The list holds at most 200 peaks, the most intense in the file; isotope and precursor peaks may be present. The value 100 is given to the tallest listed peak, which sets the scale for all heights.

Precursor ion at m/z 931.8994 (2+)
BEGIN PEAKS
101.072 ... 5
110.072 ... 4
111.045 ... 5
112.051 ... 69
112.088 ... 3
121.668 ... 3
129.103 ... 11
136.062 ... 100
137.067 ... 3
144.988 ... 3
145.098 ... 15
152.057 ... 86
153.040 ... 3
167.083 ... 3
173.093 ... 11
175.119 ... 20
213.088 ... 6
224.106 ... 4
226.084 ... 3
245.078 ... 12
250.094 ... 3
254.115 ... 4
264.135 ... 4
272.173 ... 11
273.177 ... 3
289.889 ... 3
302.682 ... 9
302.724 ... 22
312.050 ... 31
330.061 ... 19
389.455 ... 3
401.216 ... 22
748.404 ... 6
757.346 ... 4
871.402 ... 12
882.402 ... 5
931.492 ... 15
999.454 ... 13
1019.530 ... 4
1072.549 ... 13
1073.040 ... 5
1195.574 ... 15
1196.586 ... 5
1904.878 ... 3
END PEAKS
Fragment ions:
imm Q: 101.072
imm R-NH3: 112.088
y1: 175.119
b2: 245.078
y3: 401.216
y6: 757.346
y7: 871.402
y8: 999.454
y10: 1195.574
y10 M+1: 1196.586
Assignment: EDIET[Phospho]PVQNNNQPER
Probability: 0.99
PTMs: phosphorylation on T5
Intensity explained: 18%
From protein: EDC4-like protein pdc1 beta-propeller domain-containing protein (NCU05375, V5IPU5)
Measured neutral mass: 1861.784 Da

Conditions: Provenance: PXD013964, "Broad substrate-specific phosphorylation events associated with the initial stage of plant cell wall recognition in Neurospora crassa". The material is from Neurospora crassa. Enzyme: trypsin. The instrument was Q Exactive.